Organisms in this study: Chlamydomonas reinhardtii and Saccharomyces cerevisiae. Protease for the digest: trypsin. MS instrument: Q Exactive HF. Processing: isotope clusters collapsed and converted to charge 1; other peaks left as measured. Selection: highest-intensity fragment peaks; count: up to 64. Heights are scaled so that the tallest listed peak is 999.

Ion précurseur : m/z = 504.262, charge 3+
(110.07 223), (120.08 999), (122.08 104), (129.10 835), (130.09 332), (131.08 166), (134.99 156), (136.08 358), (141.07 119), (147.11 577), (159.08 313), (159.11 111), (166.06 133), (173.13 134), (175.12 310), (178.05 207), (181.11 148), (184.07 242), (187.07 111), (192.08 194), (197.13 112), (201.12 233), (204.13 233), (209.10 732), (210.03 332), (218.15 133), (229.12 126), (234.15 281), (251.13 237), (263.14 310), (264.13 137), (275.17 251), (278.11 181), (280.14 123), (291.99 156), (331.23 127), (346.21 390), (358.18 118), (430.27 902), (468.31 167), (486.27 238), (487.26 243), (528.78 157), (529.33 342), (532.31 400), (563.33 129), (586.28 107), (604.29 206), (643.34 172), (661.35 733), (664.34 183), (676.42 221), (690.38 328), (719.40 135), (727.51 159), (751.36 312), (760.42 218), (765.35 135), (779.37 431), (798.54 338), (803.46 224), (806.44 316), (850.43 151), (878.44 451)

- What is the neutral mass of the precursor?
  Computed: 1509.764 Da. Method: (m/z − 1.00728) × 3.

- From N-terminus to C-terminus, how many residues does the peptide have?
  It has 15 residues.

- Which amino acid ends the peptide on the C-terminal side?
  Lysine (K)

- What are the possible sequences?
  DKATTSFVESVAAGK
Certainty: 0.98

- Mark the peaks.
  y1 at 147.11; y2 at 204.13; y3 at 275.17; y4 at 346.21; y6 at 532.31; y7 at 661.35; y8 at 760.42; b6 at 604.29; b7 at 751.36; b8 at 850.43; y1-H2O at 129.10; y1-NH3 at 130.09; y7-H2O at 643.34; b6-H2O at 586.28; immonium F at 120.08

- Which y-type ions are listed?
  y1, y2, y3, y4, y6, y7 and y8.

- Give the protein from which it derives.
  Protein SEY1 (SEY1, Q99287, Saccharomyces cerevisiae), residues 401 to 415.